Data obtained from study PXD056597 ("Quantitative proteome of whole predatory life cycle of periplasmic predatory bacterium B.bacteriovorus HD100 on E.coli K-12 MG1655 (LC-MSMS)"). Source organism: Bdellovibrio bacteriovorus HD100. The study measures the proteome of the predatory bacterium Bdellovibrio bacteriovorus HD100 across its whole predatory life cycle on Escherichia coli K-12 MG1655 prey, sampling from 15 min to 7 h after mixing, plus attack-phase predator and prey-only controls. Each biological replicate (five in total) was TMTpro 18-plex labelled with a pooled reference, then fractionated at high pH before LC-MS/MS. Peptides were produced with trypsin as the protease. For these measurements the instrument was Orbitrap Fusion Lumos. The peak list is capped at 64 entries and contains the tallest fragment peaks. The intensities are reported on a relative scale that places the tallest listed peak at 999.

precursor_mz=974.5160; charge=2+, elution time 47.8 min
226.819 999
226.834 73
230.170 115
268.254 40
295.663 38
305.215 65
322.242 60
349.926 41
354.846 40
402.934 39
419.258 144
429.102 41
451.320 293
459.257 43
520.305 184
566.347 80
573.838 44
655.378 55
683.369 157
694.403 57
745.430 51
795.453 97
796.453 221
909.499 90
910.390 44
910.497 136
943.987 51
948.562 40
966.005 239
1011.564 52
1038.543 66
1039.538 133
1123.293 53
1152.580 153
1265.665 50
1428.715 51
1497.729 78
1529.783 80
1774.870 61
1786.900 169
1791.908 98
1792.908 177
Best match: [+304.2071]-NTYLNENTQDK[+304.2071] [0.99]
Mods: a TMTpro tag on the N-terminus and a TMTpro tag on K11; Calculated monoisotopic mass: 1947.0195 Da; Error: -1.0 ppm; Explained intensity: 48%; Bonds covered: 10 of 10; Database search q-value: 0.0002; Source protein: Uncharacterized protein (Bd3702, Q6MH56); Location: 333-343; Residues the ladder does not order: none
Peak labels: y1 at 451.32 | y2 at 566.35 | y3 at 694.40 | y4 at 795.45 | y5 at 909.50 | y6 at 1038.54 | y7 at 1152.58 | y8 at 1265.67 | y10 at 1529.78 | b1 at 419.26 | b2 at 520.31 | b3 at 683.37 | b4 at 796.45 | b5 at 910.50 | b6 at 1039.54 | a3 at 655.38 | precursor-17^2+ at 966.01 | cleaved tag at 305.22